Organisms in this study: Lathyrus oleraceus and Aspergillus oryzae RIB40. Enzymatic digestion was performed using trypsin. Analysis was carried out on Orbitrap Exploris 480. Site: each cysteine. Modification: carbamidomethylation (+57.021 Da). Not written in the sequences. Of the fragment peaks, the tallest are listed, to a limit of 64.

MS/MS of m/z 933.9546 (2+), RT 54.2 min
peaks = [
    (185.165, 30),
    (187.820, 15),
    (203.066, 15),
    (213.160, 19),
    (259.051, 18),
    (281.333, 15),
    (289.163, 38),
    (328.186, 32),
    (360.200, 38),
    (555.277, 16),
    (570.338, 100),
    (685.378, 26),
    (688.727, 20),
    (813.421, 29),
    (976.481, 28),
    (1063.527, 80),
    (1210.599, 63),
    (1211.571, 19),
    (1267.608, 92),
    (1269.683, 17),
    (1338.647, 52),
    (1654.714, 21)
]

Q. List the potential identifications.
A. {"VLDSNAGFSYQDPIAGGR": "secure, 99%"}

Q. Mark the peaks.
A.
a2 185.165
internal DS 203.066
b2 213.160
y3 289.163
b3 328.186
y4 360.200
y6 570.338
y8 813.421
y9 976.481
y10 1063.527
y11 1210.599
y12 1267.608
y13 1338.647

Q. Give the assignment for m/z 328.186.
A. The signal at m/z 328.186 corresponds to b3, namely the first 3 residues (VLD), charge 1+.

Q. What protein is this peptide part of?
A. DNA, SC005 (AO090005001321, Q2UQB2, Aspergillus oryzae), residues 102 to 119.

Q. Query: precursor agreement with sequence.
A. Since the calculated m/z is 933.9527, the error works out to +2.1 ppm.